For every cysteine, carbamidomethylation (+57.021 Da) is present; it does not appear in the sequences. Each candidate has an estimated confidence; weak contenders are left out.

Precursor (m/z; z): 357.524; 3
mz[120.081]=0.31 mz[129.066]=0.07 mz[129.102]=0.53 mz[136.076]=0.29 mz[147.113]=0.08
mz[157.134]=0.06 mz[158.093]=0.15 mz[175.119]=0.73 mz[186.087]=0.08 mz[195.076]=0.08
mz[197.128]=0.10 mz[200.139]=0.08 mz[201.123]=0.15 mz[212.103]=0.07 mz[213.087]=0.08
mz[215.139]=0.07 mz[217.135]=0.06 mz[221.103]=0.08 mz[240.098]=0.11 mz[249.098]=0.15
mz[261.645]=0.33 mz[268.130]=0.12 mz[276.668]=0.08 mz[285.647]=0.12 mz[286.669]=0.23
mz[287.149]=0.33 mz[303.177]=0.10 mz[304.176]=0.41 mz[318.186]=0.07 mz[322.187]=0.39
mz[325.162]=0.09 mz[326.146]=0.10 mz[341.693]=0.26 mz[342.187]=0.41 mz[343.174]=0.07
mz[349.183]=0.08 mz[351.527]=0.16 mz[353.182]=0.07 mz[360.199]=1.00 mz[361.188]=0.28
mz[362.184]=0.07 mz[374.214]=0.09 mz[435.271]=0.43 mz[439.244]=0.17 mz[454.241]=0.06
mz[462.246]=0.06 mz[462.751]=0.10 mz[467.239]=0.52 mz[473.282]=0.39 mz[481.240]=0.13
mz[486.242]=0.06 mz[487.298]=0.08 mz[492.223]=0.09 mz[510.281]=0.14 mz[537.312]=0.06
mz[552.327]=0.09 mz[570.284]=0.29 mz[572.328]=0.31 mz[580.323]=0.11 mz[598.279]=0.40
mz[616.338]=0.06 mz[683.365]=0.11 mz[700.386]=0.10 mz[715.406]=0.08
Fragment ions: 120.081 (imm. F), 136.076 (imm. Y), 158.093 (y1-NH3), 175.119 (y1), 186.087 (int. GQ), 287.149 (b2-NH3), 303.177 (y2), 304.176 (b2), 342.187 (y3-H2O), 343.174 (y3-NH3), 360.199 (y3), 439.244 (a3), 462.246 (y7^2+), 467.239 (b3), 473.282 (y4), 570.284 (a4), 598.279 (b4)
Assignment: FRYMLGQR (prob. 0.99)
Modified residues: none; Elemental formula: C48H75N15O11S; Calculated monoisotopic mass: 1069.5491 Da; Backbone bonds with an ion: 7 of 7; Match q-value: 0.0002; Protein match: L-lactate dehydrogenase (Ldhal6b, Q8BVP2); Residues: 220-227; Organism: Mus musculus

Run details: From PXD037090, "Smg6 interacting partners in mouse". The sample was obtained from Mus musculus. Conditions of this sample: material: chromatoid body from testis; genotype: control (Smg6 floxed, Ngn3-Cre negative); extract: DDX4 immunoprecipitation (chromatoid body isolation). Proteolytic enzyme: trypsin. MS2 spectra: HCD, acquired on LTQ Orbitrap Elite.